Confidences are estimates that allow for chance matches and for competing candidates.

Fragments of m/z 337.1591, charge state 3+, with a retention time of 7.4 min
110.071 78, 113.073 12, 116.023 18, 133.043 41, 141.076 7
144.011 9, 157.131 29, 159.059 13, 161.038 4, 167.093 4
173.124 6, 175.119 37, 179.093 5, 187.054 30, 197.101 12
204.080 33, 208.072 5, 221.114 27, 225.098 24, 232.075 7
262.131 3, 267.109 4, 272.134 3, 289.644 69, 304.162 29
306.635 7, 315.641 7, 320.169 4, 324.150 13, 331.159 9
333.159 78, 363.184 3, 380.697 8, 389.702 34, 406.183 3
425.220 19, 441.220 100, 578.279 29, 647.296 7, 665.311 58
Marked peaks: 441.22 [y3] | 110.07 [H immonium] | 333.16 [y5++] | 289.64 [y4++] | 665.31 [y5] | 133.04 [a1] | 175.12 [y1] | 389.70 [y6++] | 204.08 [a2] | 304.16 [y2] | 578.28 [y4] | 221.11 [y3++] | 225.10 [int. SH] | 425.22 [y7++] | 324.15 [y5-H2O++] | 331.16 [p-H2O+++] | 380.70 [y6-H2O++] | 232.08 [b2] | 647.30 [y5-H2O] | 267.11 [int. HE]
Hits: {"C[+57.0215]ALSHHER": "near certain"}
Mods: carbamidomethylation on C1
Elemental formula: C40H64N16O13S
Mass error: -0.5 ppm
Backbone bonds with an ion: 7 of 7
Taxon: Homo sapiens
Residues the ladder does not order: none

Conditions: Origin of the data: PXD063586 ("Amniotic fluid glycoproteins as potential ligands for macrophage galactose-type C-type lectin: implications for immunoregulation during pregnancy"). The biological source of the sample is Homo sapiens. Experimental condition: material: amniotic fluid. Protease for the digest: trypsin. Spectrometer: Orbitrap Exploris 480.